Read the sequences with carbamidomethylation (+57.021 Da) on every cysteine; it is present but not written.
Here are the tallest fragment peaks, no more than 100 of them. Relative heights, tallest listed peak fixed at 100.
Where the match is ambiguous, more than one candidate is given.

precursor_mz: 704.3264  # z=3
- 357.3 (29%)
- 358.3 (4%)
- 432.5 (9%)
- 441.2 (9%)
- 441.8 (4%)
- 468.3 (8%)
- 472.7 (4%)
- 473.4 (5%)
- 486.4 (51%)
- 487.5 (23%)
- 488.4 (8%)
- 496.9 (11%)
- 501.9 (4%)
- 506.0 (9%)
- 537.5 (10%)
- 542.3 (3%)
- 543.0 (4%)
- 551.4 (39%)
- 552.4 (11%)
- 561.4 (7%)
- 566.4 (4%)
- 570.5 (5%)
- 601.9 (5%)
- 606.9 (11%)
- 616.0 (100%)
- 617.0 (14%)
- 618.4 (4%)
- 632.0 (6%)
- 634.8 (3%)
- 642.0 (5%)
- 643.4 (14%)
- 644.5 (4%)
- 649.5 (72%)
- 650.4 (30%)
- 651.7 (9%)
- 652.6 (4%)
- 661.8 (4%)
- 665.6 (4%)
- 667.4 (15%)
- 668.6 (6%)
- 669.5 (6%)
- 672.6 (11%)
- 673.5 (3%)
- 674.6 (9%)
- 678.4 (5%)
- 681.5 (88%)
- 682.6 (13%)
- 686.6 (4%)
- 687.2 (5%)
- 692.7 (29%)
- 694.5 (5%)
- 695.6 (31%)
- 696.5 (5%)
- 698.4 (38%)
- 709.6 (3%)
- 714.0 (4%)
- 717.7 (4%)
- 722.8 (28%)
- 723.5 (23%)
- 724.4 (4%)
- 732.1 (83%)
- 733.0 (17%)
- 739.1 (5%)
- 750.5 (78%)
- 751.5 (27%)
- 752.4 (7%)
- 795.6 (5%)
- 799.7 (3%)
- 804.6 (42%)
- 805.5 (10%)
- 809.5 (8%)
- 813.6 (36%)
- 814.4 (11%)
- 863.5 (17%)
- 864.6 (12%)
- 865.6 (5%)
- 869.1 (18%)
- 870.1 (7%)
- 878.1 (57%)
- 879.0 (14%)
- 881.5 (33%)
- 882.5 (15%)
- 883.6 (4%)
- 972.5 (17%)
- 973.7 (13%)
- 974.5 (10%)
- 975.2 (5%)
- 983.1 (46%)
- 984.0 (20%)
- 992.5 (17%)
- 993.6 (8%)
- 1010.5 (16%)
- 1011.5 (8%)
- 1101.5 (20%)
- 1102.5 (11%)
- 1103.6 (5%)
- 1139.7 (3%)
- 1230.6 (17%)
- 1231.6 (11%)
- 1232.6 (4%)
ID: VAGHLTDDYEEMTYEPLK (99%)
Error: +0.4 ppm; Explained intensity: 69%; Cleavages seen: 10 of 17; Neutral mass: 2109.957 Da; Order not shown by the fragments: V1-D7, P16-L17
Peak labels: 616.0 is b11^2, 681.5 is b12^2, 732.1 is b13^2, 750.5 is y6, 649.5 is y5, 878.1 is b15^2, 486.4 is y4, 983.1 is b17^2, 804.6 is b14-H2O^2, 551.4 is b10^2, 698.4 is precursor-H2O^3, 813.6 is b14^2, 881.5 is y7, 650.4 is y5 isotope, 357.3 is y3, 751.5 is y6 isotope, 487.5 is y4 isotope, 1101.5 is b10, 869.1 is b15-H2O^2, 1230.6 is b11, 863.5 is y7-H2O, 972.5 is b9, 992.5 is y8-H2O, 1010.5 is y8, 882.5 is y7 isotope, 973.7 is b9 isotope, 864.6 is y7-H2O isotope, 1102.5 is b10 isotope, 606.9 is b11-H2O^2, 1231.6 is b11 isotope, 506.0 is y8^2, 468.3 is y4-H2O, 809.5 is b8, 1011.5 is y8 isotope, 993.6 is y8-H2O isotope, 694.5 is b7, 570.5 is y9^2, 358.3 is y3 isotope, 1139.7 is y9

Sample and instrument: Organism: Eubacterium limosum. The sample: strain: ATCC 8486; material: cells; medium: defined medium with 50 mM proline betaine; treatment: growth substrate proline betaine. Proteins were subjected to digestion with trypsin. Which instrument? Orbitrap Fusion. MS2 resolution: low (0.5 m/z tolerance).